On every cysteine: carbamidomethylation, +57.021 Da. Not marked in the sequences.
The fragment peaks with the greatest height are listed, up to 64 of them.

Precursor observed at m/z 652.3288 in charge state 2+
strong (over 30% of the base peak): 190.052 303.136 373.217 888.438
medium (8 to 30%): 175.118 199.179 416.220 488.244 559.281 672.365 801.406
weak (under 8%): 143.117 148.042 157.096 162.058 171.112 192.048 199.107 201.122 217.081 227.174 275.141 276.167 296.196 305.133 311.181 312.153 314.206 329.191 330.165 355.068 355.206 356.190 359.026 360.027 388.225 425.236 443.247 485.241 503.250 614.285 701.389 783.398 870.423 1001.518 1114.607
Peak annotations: 373.217 y3 | 190.052 b1 | 303.136 b2 | 888.438 y8 | 416.220 b3 | 559.281 y5 | 672.365 y6 | 488.244 y4 | 175.118 y1 | 199.179 internal-LL-CO | 801.406 y7 | 275.141 a2 | 1001.518 y9 | 314.206 internal-LLS | 356.190 y3-NH3 | 162.058 a1 | 1114.607 y10 | 227.174 internal-LL | 296.196 internal-LLS-H2O | 388.225 a3 | 614.285 b5-H2O | 355.206 y3-H2O | 201.122 internal-LS | 503.250 b4 | 312.153 internal-LSE-H2O | 330.165 internal-LSE | 171.112 internal-PT-CO | 485.241 b4-H2O | 217.081 internal-SE | 783.398 y7-H2O | 870.423 y8-H2O | 443.247 internal-LLSE | 276.167 y2 | 199.107 internal-PT
Assignment: [+42.0106]-M[+15.9949]LLSEIADPTR 0.99
Modified residues: acetylation on the N-terminus and oxidation on M1 | Calculated monoisotopic mass: 1302.6490 Da | Error: -4.5 ppm | Cleavages seen: 10 of 10 | Protein: Cyclic AMP-dependent transcription factor ATF-6 beta (ATF6B, Q99941) | Position in protein: 5-15 | Observed mass: 1302.643 Da

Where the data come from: Sample organism: Homo sapiens. The fragmentation method was HCD.